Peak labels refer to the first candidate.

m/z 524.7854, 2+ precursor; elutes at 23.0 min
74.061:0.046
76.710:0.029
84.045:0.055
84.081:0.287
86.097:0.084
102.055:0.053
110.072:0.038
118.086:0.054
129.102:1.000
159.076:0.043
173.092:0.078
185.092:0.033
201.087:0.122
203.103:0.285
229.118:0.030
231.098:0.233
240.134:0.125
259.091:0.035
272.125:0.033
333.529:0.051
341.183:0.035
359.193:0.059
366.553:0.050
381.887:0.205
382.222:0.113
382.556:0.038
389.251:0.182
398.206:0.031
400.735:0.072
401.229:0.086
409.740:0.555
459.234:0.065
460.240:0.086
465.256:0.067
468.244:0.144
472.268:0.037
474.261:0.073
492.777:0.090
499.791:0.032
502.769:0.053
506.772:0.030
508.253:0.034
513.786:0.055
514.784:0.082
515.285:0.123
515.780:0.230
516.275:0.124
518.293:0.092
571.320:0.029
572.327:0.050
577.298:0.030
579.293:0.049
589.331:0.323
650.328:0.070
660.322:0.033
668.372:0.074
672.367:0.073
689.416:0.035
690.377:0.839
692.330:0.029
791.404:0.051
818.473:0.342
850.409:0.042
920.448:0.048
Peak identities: 74.061 (a1); 84.045 (E-H2O immonium); 84.081 (K-NH3 immonium); 86.097 (L/I immonium); 102.055 (E immonium); 173.092 (int(TA)); 201.087 (int(AE)); 203.103 (a2); 231.098 (b2); 341.183 (b3-H2O); 359.193 (b3); 389.251 (y3); 400.735 (y7-H2O 2+); 401.229 (y7-NH3 2+); 409.740 (y7 2+); 459.234 (b8 2+); 460.240 (b4); 465.256 (y8-H2O 2+); 474.261 (y8 2+); 515.780 (precursor-H2O 2+); 516.275 (precursor-NH3 2+); 518.293 (y4); 571.320 (y5-H2O); 589.331 (y5); 660.322 (b6); 672.367 (y6-H2O); 690.377 (y6); 818.473 (y7)
Best match: TEKTAETRL
ID confidence: 99%
Mods: none | Elemental formula: C43H77N13O17 | Calculated monoisotopic mass: 1047.5560 Da | Cleavages seen: 7 of 8 | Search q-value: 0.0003 | Source protein: Kinesin-like protein KIF14 (KIF14, Q15058) | Protein positions: 111-119 | Species: Homo sapiens | Precursor neutral mass: 1047.556 Da | Residues whose order the peaks leave open: T7-R8

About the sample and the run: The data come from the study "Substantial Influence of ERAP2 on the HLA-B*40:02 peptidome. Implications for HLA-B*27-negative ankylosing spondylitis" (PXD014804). Taxonomy: Homo sapiens. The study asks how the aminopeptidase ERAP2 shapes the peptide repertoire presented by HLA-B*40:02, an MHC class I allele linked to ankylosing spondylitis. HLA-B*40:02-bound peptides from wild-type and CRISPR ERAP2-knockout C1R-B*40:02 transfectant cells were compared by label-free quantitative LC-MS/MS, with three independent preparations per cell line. Sample details: strain: HMy2.C1R transfected with HLA-B*40:02; material: B lymphoblastoid cells; extract: HLA class I-bound peptides (W6/32 immunoaffinity, acid elution). Protease digestion: not performed. Instrument used: Q Exactive. Fragmentation used: HCD.